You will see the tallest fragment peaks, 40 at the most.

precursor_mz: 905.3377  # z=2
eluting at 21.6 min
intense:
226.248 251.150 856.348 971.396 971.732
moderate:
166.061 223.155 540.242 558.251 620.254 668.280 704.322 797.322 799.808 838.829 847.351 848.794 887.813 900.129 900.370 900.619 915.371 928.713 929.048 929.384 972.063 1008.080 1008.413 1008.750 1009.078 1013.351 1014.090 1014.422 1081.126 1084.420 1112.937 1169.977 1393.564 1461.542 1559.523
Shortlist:
#1 LHGC[+57.0215]AEEPT[+79.9663]DDEGGDK - strong
Modified residues: carbamidomethylation on C4 and phosphorylation on T9
Molecular formula: C68H105N20O34PS
Monoisotopic mass: 1808.6560 Da
Mass error: +2.7 ppm
Intensity explained: 35%
Bonds covered: 5 of 15
Precursor neutral mass: 1808.661 Da
Order not shown by the fragments: G3-E6, P8-D10, D11-K16
Peaks accounted for: a2+ 223.155 | b2+ 251.150 | y6+ 620.254 | b6+ 668.280 | b7+ 797.322 | y15-H3PO4++ 799.808 | y15++ 848.794 | precursor-H3PO4++ 856.348 | y9-H3PO4+ 915.371 | y9+ 1013.351 | y14-H3PO4+ 1461.542 | y14+ 1559.523

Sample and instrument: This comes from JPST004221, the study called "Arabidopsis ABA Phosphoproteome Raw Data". The analysed material came from Arabidopsis thaliana. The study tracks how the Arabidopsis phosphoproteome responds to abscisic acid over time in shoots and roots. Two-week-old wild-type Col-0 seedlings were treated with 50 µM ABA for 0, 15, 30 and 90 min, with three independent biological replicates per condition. Sample conditions: strain: Col-0; genotype: wild type; material: shoot; treatment: abscisic acid (ABA); dose: 50 µM; time: 90 min; extract: phosphopeptide enrichment (HAMMOC). Digested with trypsin. The mass spectrometer used was Q Exactive, with HCD as the fragmentation method.